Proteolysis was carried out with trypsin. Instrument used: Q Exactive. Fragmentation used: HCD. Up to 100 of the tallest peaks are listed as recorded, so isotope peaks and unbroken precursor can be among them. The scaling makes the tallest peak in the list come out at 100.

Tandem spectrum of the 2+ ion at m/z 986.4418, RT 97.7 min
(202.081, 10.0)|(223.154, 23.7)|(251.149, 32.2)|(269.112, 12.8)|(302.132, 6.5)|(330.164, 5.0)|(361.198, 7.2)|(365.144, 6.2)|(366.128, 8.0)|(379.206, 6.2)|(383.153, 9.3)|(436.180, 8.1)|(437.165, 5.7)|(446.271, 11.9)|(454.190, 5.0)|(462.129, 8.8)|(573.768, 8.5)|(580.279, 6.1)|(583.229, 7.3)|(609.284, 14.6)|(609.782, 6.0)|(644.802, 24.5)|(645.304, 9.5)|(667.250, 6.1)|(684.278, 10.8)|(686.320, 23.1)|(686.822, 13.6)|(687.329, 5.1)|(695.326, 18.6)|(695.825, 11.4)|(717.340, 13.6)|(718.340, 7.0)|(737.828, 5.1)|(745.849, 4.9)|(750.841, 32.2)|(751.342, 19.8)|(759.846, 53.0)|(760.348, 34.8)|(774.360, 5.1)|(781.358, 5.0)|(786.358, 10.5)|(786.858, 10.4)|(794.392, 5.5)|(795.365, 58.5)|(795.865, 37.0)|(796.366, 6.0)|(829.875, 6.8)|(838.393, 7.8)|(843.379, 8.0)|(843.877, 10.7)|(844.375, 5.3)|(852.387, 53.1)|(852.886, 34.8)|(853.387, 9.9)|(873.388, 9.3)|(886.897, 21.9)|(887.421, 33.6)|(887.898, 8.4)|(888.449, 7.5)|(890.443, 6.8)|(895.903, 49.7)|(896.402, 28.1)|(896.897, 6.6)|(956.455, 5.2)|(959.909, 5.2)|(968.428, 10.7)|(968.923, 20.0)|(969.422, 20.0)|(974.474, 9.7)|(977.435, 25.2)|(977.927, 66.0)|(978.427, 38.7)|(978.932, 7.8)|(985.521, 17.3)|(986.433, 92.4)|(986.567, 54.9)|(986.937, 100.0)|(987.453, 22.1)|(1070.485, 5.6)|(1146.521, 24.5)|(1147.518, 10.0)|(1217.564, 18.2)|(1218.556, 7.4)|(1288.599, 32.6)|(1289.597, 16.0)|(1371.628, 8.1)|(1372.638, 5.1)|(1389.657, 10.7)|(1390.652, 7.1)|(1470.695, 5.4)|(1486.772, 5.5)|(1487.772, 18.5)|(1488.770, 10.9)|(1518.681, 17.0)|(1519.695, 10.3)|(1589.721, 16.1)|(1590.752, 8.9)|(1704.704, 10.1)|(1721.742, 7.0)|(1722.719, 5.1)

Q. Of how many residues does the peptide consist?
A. It has 19 residues.

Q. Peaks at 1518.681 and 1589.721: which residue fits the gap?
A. Gap: 71.040 | Match: alanine (A) | Residue mass: 71.037

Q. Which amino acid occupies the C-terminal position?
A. Y, tyrosine.

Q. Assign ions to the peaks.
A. y2+ = 269.112 | y3+ = 383.153 | y4+ = 454.190 | y5+ = 583.229 | y6+ = 684.278 | y17+ = 1721.742 | b2+ = 251.149 | b3+ = 379.206 | b5+ = 580.279 | b6+ = 717.340 | b7+ = 774.360 | b9+ = 974.474 | b11+ = 1146.521 | b11++ = 573.768 | b12+ = 1217.564 | b12++ = 609.284 | b13+ = 1288.599 | b13++ = 644.802 | b14+ = 1389.657 | b14++ = 695.326 | b15+ = 1518.681 | b15++ = 759.846 | b16+ = 1589.721 | b16++ = 795.365 | b17++ = 852.387 | b18++ = 895.903 | y3-H2O+ = 365.144 | y3-NH3+ = 366.128 | y4-H2O+ = 436.180 | y4-NH3+ = 437.165 | y6-NH3+ = 667.250 | y17-NH3+ = 1704.704 | b3-H2O+ = 361.198 | b9-H2O+ = 956.455 | b14-H2O+ = 1371.628 | b14-H2O++ = 686.320 | b15-H2O++ = 750.841 | b16-H2O++ = 786.358 | b17-H2O++ = 843.379 | b17-NH3++ = 843.877 | b18-H2O++ = 886.897 | a2+ = 223.154 | parent-H2O++ = 977.435 | parent-NH3++ = 977.927 | parent++ = 986.433 | int. SN = 202.081 | int. ATE = 302.132 | b12++ 13C = 609.782 | b13++ 13C = 645.304 | b14-H2O++ 13C = 686.822 | b14-H2O++ 13C2 = 687.329 | b14++ 13C = 695.825 | b6+ 13C = 718.340 | b15-H2O++ 13C = 751.342 | b15++ 13C = 760.348 | b16-H2O++ 13C = 786.858 | b16++ 13C = 795.865 | b16++ 13C2 = 796.366 | b17-NH3++ 13C = 844.375 | b17++ 13C = 852.886 | b17++ 13C2 = 853.387 | b18++ 13C = 896.402 | b18++ 13C2 = 896.897 | parent-NH3++ 13C = 978.427 | parent-NH3++ 13C2 = 978.932 | parent++ 13C = 986.937 | b11+ 13C = 1147.518 | b13+ 13C = 1289.597 | b14-H2O+ 13C = 1372.638 | b14+ 13C = 1390.652 | b15+ 13C = 1519.695

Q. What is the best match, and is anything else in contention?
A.
1. HIQSNHGLSGDAATEANSY (99%)

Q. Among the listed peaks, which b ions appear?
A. b2, b3, b5, b6, b7, b9, b11, b12, b13, b14, b15, b16, b17 and b18.

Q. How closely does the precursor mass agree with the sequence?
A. From the calculated m/z, 986.4432, an error of -1.4 ppm follows.

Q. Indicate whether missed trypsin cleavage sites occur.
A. The peptide contains none.

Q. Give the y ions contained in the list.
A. y2, y3, y4, y5, y6 and y17.